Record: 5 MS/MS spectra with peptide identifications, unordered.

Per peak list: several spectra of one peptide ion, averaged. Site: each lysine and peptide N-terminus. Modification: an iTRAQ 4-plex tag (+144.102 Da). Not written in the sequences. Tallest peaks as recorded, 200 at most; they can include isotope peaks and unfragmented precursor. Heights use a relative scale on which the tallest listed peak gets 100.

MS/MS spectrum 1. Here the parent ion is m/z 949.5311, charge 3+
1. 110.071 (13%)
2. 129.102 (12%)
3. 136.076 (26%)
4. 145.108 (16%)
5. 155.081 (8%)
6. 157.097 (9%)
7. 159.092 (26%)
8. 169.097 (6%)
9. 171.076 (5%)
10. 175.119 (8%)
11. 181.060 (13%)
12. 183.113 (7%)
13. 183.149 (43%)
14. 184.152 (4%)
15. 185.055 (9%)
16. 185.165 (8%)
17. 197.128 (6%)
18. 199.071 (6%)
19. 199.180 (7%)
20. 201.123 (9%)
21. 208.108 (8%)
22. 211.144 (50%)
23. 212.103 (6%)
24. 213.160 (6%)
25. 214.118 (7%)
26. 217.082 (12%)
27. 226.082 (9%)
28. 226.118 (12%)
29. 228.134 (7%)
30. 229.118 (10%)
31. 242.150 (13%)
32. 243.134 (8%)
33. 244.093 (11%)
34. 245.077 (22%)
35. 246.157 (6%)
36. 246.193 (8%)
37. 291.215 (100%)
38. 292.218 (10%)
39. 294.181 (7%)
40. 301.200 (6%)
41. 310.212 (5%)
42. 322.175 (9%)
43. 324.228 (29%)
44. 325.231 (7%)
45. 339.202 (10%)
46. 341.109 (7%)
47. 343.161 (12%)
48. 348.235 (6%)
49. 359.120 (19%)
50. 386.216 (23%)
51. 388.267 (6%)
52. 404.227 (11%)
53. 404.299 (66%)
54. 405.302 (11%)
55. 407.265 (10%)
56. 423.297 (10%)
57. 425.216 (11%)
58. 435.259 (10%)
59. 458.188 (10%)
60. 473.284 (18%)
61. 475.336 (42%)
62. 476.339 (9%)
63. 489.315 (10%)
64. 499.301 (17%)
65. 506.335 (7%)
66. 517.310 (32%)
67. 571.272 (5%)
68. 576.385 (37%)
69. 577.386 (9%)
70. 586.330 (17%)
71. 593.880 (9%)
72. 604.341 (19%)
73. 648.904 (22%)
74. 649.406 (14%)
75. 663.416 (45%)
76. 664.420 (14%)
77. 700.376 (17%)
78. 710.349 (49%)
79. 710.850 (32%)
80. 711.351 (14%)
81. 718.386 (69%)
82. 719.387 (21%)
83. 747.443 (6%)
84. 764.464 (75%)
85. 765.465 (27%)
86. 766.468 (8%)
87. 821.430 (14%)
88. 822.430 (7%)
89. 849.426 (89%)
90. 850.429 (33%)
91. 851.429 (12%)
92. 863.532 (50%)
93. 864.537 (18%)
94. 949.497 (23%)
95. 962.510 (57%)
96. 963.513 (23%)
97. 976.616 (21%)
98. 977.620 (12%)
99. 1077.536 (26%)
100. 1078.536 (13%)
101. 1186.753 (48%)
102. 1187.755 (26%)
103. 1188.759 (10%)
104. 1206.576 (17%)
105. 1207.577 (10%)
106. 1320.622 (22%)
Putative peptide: TGTISNMIDENVIQPLLVTSTAIK
Estimated probability: 0.99
Marked peaks: y1 = 291.215, y2 = 404.299, y3 = 475.336, y4 = 576.385, y5 = 663.416, y6 = 764.464, y7 = 863.532, y8 = 976.616, y10 = 1186.753, y10²⁺ = 593.880, b1 = 246.157, b3 = 404.227, b4 = 517.310, b5 = 604.341, b6 = 718.386, b7 = 849.426, b8 = 962.510, b9 = 1077.536, b10 = 1206.576, b11 = 1320.622, y6-NH3 = 747.443, y11-H2O²⁺ = 648.904, b3-H2O = 386.216, b4-H2O = 499.301, b5-H2O = 586.330, b6-H2O = 700.376, a4 = 489.315, a7 = 821.430, IS-H2O internal = 183.113, PL-CO internal = 183.149, VI-CO internal = 185.165, IS internal = 201.123, PL internal = 211.144, VI internal = 213.160, NV internal = 214.118, DE-CO internal = 217.082, EN-H2O internal = 226.082, QP internal = 226.118, ID internal = 229.118, IQ internal = 242.150, EN internal = 244.093, DE internal = 245.077, PLL internal = 324.228, IQP internal = 339.202, DEN-H2O internal = 341.109, ENV internal = 343.161, DEN internal = 359.120, PLLV internal = 423.297, DENV internal = 458.188, whole tag = 145.108, PL-CO internal isotope = 184.152, y1 isotope = 292.218, PLL internal isotope = 325.231, y2 isotope = 405.302, y3 isotope = 476.339, y4 isotope = 577.386, y11-H2O²⁺ isotope = 649.406, y5 isotope = 664.420, b6 isotope = 719.387, y6 isotope = 765.465, y6 2nd isotope = 766.468, a7 isotope = 822.430, b7 isotope = 850.429, b7 2nd isotope = 851.429, y7 isotope = 864.537, b8 isotope = 963.513, y8 isotope = 977.620, b9 isotope = 1078.536, y10 isotope = 1187.755, y10 2nd isotope = 1188.759, b10 isotope = 1207.577

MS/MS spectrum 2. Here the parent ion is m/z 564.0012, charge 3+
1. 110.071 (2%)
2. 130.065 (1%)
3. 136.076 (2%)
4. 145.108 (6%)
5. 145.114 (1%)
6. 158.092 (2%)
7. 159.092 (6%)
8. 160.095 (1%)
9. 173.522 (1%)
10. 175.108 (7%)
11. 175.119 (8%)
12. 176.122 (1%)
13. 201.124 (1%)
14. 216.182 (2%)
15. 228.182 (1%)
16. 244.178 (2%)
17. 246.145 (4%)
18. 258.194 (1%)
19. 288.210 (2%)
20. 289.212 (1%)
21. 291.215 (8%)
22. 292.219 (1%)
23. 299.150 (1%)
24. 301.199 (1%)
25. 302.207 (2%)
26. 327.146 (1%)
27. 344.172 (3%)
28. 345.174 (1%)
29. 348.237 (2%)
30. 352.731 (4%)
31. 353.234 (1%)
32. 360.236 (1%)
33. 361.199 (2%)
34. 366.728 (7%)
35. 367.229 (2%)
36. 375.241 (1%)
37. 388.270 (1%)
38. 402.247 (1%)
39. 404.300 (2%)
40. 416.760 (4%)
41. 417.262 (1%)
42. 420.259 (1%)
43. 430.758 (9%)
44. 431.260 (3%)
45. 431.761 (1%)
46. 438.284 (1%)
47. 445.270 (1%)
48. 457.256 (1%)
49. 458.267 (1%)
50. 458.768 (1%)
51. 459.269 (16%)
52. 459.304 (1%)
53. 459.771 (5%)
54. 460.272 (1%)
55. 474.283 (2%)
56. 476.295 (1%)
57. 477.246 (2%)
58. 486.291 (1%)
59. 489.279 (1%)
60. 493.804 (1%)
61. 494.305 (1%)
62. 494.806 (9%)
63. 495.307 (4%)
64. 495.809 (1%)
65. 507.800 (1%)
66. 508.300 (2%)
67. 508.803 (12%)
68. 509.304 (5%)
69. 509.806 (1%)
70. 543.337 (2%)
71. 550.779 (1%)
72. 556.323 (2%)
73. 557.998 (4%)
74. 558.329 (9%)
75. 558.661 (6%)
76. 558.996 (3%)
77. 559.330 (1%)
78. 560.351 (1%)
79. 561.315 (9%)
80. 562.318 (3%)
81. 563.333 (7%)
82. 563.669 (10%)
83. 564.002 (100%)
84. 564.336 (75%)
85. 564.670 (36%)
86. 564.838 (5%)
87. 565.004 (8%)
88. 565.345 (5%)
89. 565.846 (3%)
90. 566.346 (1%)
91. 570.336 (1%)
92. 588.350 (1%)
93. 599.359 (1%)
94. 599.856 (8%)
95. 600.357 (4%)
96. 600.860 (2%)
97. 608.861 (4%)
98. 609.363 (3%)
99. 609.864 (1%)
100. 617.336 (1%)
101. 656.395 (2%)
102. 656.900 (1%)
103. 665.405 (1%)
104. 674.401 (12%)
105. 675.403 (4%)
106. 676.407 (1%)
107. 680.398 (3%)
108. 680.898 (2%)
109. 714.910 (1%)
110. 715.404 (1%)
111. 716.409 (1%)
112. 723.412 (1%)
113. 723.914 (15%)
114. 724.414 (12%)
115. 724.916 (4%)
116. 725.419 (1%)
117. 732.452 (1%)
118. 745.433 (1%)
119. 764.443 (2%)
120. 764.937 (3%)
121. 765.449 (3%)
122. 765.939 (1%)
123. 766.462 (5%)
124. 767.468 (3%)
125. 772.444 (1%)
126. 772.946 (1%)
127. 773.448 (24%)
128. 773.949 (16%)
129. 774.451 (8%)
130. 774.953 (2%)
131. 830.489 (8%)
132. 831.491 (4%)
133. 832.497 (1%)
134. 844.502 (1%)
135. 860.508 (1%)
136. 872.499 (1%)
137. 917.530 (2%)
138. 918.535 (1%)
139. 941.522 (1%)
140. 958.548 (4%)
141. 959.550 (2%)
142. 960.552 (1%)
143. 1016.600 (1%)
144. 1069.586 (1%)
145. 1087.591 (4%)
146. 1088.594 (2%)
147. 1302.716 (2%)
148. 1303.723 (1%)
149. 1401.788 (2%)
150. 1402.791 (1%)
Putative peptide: VSKEQGVLSLWR
Estimated probability: 0.99
Marked peaks: y1 = 175.119, y2 = 361.199, y3 = 474.283, y4 = 561.315, y5 = 674.401, y7 = 830.489, y8 = 958.548, y9 = 1087.591, y10²⁺ = 680.398, y11²⁺ = 723.914, b1 = 244.178, b3²⁺ = 302.207, b4 = 732.452, b4²⁺ = 366.728, b5 = 860.508, b5²⁺ = 430.758, b6 = 917.530, b6²⁺ = 459.269, b7 = 1016.600, b7²⁺ = 508.803, b9²⁺ = 608.861, b10²⁺ = 665.405, y1-NH3 = 158.092, y2-NH3 = 344.172, y3-NH3 = 457.256, y8-NH3 = 941.522, y9-H2O = 1069.586, y11-H2O²⁺ = 714.910, b9-H2O²⁺ = 599.856, a1 = 216.182, parent-H2O³⁺ = 557.998, parent-NH3³⁺ = 558.329, parent³⁺ = 564.002, LS internal = 201.124, SK internal = 360.236, KE internal = 402.247, SKE internal = 489.279, SKEQ internal = 617.336, Imm-W = 159.092, whole tag = 145.108, Imm-W isotope = 160.095, y1 isotope = 176.122, y2-NH3 isotope = 345.174, b4²⁺ isotope = 367.229, b5²⁺ isotope = 431.260, b5²⁺ 2nd isotope = 431.761, b6²⁺ isotope = 459.771, b6²⁺ 2nd isotope = 460.272, b7²⁺ isotope = 509.304, b7²⁺ 2nd isotope = 509.806, parent-NH3³⁺ isotope = 558.661, parent-NH3³⁺ 2nd isotope = 558.996, parent-NH3³⁺ 3rd isotope = 559.330, y4 isotope = 562.318, parent³⁺ isotope = 564.336, parent³⁺ 2nd isotope = 564.670, parent³⁺ 3rd isotope = 565.004, b9-H2O²⁺ isotope = 600.357, b9-H2O²⁺ 2nd isotope = 600.860, b9²⁺ isotope = 609.363, b9²⁺ 2nd isotope = 609.864, y5 isotope = 675.403, y5 2nd isotope = 676.407, y10²⁺ isotope = 680.898, y11-H2O²⁺ isotope = 715.404, y11²⁺ isotope = 724.414, y11²⁺ 2nd isotope = 724.916, y11²⁺ 3rd isotope = 725.419, y7 isotope = 831.491, y7 2nd isotope = 832.497, b6 isotope = 918.535, y8 isotope = 959.550, y8 2nd isotope = 960.552, y9 isotope = 1088.594

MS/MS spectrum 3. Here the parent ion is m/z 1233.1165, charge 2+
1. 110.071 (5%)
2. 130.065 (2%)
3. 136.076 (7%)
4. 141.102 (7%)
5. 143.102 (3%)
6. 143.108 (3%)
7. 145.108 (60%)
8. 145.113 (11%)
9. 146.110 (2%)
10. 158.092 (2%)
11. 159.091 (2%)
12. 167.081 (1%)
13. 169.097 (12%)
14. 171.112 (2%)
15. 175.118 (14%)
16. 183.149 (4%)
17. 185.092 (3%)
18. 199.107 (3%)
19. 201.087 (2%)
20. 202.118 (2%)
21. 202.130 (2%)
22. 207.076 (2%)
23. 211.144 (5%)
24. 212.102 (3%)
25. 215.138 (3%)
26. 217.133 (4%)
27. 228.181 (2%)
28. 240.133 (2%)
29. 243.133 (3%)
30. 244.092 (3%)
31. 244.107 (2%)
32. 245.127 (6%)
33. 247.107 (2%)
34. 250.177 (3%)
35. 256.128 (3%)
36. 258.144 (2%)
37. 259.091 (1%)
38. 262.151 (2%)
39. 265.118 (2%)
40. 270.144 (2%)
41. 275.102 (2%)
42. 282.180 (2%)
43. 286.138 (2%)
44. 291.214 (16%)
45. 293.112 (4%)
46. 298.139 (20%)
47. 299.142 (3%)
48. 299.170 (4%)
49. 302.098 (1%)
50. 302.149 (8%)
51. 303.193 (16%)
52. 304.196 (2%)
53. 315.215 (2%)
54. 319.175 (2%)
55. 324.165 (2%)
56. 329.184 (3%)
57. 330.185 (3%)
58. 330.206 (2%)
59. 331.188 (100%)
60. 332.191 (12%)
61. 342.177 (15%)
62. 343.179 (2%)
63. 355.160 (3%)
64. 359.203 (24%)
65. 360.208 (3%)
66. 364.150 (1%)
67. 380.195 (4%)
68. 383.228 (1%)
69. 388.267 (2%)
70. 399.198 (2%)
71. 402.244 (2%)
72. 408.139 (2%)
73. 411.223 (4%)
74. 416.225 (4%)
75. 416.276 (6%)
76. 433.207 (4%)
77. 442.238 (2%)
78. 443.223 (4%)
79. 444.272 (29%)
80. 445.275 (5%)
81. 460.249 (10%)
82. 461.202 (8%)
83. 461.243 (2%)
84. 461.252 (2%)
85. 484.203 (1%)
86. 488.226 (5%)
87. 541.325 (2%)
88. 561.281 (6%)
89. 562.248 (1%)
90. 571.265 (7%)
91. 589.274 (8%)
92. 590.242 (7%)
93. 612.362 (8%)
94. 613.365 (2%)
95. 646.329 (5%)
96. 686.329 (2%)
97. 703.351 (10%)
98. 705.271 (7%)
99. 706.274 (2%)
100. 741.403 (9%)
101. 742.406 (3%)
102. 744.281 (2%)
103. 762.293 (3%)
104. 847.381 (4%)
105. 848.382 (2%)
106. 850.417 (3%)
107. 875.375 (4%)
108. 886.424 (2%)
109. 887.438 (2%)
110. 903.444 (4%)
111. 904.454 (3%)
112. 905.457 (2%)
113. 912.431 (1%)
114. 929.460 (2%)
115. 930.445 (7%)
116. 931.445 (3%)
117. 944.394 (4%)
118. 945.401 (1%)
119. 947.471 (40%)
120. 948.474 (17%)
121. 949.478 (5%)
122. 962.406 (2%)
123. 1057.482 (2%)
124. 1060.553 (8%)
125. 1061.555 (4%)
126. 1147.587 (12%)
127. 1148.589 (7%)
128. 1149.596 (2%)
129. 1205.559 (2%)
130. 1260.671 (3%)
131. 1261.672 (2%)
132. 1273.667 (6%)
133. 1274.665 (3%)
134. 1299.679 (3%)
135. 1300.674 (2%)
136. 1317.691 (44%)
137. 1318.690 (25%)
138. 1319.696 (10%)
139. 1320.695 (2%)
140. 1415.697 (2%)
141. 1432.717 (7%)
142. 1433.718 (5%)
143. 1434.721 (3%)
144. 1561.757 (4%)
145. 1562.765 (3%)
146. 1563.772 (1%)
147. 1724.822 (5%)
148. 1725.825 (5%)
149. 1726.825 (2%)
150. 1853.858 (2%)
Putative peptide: WLPAEYEDGLSLPFGWTPSR
Estimated probability: 0.99
Marked peaks: y1 = 175.118, y2 = 262.151, y3 = 359.203, y4 = 460.249, y5 = 646.329, y6 = 703.351, y7 = 850.417, y8 = 947.471, y9 = 1060.553, y10 = 1147.587, y11 = 1260.671, y12 = 1317.691, y13 = 1432.717, y14 = 1561.757, y15 = 1724.822, y16 = 1853.858, b1 = 331.188, b2 = 444.272, b3 = 541.325, b4 = 612.362, b5 = 741.403, b9 = 1205.559, y1-NH3 = 158.092, y2-NH3 = 245.127, y3-NH3 = 342.177, y4-H2O = 442.238, y4-NH3 = 443.223, y6-NH3 = 686.329, y8-H2O = 929.460, y8-NH3 = 930.445, y12-H2O = 1299.679, y13-NH3 = 1415.697, a1 = 303.193, a2 = 416.276, PA-CO internal = 141.102, PS-H2O internal = 167.081, PA internal = 169.097, GL internal = 171.112, LP-CO internal = 183.149, PS internal = 185.092, TP internal = 199.107, AE internal = 201.087, LP internal = 211.144, GLS-H2O internal = 240.133, GW internal = 244.107, GLS internal = 258.144, EY-CO internal = 265.118, EY-H2O internal = 275.102, LPA internal = 282.180, DGL internal = 286.138, EY internal = 293.112, PAE internal = 298.139, EDG internal = 302.098, PFG internal = 302.149, AEY internal = 364.150, YED internal = 408.139, LPAE internal = 411.223, PAEY internal = 461.202, PFGW internal = 488.226, PFGWT internal = 589.274, PAEYE internal = 590.242, PAEYED internal = 705.271, Imm-Y = 136.076, Imm-W = 159.091, whole tag = 145.108, whole tag isotope = 146.110, PAE internal isotope = 299.142, a1 isotope = 304.196, b1 isotope = 332.191, y3-NH3 isotope = 343.179, y3 isotope = 360.208, b2 isotope = 445.275, y4 isotope = 461.252, b4 isotope = 613.365, PAEYED internal isotope = 706.274, b5 isotope = 742.406, y8-NH3 isotope = 931.445, y8 isotope = 948.474, y8 2nd isotope = 949.478, y9 isotope = 1061.555, y10 isotope = 1148.589, y10 2nd isotope = 1149.596, y11 isotope = 1261.672, y12-H2O isotope = 1300.674, y12 isotope = 1318.690, y12 2nd isotope = 1319.696, y12 3rd isotope = 1320.695, y13 isotope = 1433.718, y13 2nd isotope = 1434.721, y14 isotope = 1562.765, y14 2nd isotope = 1563.772, y15 isotope = 1725.825, y15 2nd isotope = 1726.825

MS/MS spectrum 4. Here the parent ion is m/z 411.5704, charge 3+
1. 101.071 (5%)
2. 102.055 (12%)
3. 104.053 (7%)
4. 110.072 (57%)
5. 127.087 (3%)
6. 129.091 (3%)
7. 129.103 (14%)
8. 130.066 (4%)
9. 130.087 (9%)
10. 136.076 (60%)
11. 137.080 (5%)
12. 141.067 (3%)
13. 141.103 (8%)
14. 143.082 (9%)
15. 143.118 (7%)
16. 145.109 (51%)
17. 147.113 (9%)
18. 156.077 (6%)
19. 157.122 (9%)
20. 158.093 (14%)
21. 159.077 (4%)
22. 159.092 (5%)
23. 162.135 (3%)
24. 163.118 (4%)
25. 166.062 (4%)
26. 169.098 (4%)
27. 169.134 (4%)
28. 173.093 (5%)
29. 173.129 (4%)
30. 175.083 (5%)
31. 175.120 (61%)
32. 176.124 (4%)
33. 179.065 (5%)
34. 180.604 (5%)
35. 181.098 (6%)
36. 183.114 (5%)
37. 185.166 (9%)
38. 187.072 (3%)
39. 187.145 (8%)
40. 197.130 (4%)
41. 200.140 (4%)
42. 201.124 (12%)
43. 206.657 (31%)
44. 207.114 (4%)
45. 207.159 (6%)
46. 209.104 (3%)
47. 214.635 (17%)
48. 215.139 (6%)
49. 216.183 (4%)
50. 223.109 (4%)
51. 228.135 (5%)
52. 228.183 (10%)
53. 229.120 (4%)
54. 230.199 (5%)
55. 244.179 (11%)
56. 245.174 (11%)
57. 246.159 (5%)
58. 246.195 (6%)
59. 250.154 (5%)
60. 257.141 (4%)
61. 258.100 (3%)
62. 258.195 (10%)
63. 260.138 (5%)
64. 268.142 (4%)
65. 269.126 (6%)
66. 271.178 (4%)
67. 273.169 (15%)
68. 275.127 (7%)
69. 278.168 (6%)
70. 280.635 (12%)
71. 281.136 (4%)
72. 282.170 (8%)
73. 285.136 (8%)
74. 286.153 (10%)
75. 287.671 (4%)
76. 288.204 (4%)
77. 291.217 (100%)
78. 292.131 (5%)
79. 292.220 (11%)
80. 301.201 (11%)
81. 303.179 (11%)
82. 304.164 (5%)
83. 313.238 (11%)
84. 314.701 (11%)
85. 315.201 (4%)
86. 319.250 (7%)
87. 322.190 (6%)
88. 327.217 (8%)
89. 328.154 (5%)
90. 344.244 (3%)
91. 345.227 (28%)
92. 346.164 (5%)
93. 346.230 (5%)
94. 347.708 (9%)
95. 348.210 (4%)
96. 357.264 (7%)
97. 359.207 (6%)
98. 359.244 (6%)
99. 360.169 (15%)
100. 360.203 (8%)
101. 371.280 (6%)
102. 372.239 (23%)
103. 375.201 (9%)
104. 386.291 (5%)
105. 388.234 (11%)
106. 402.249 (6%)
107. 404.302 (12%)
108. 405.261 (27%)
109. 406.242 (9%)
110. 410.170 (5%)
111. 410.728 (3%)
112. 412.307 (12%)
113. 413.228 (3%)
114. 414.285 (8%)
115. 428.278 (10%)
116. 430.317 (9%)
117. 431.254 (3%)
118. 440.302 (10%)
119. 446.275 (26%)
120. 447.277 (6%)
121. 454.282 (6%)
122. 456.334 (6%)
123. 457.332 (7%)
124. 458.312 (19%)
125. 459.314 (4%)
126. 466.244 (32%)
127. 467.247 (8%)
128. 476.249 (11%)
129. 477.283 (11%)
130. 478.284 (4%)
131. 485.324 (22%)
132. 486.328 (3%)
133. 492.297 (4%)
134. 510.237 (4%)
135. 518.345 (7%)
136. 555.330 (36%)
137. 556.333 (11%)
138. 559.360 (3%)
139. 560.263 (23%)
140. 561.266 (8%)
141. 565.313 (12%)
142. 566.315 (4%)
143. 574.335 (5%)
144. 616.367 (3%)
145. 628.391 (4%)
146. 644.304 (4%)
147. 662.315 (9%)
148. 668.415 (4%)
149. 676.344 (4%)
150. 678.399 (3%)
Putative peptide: VTILGETAER
Estimated probability: 0.99
Marked peaks: y1 = 175.120, y2 = 304.164, y3 = 375.201, y4 = 476.249, y6 = 662.315, b1 = 244.179, b2 = 345.227, b3 = 458.312, y1-NH3 = 158.093, y2-H2O = 286.153, y6-H2O = 644.304, b2-H2O = 327.217, b3-H2O = 440.302, a1 = 216.183, a3 = 430.317, Imm-E = 102.055, whole tag = 145.109, y1 isotope = 176.124, b2 isotope = 346.230, b3 isotope = 459.314

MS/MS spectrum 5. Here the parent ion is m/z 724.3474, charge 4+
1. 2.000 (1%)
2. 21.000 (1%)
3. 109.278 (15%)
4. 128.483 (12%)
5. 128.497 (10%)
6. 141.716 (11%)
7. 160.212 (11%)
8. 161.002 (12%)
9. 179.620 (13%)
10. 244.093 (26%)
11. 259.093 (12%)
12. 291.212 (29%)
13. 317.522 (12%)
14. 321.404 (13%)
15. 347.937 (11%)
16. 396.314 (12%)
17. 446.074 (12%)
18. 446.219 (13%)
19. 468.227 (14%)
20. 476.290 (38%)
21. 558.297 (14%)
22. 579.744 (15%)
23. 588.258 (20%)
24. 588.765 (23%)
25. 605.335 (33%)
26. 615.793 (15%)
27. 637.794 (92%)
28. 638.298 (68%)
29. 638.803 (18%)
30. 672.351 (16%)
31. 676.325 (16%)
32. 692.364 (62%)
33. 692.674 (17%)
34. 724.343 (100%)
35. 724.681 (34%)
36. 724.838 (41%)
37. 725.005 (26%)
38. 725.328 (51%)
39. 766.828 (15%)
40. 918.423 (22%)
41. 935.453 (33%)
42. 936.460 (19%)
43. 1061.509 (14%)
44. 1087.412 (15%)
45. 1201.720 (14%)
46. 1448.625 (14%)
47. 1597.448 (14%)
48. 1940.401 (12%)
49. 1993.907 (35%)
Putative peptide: VQGENM[Oxidation]QNNVEEITGGVNESEGQK
Estimated probability: 0.90
Marked peaks: y1 = 291.212, y3 = 476.290, y4 = 605.335, y5 = 692.364, y7 = 935.453, y7²⁺ = 468.227, b4 = 558.297, b5 = 672.351, y7-NH3 = 918.423, parent⁴⁺ = 724.343, y7 isotope = 936.460

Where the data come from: Taxonomy: Plasmodium falciparum. Fragmentation used: HCD.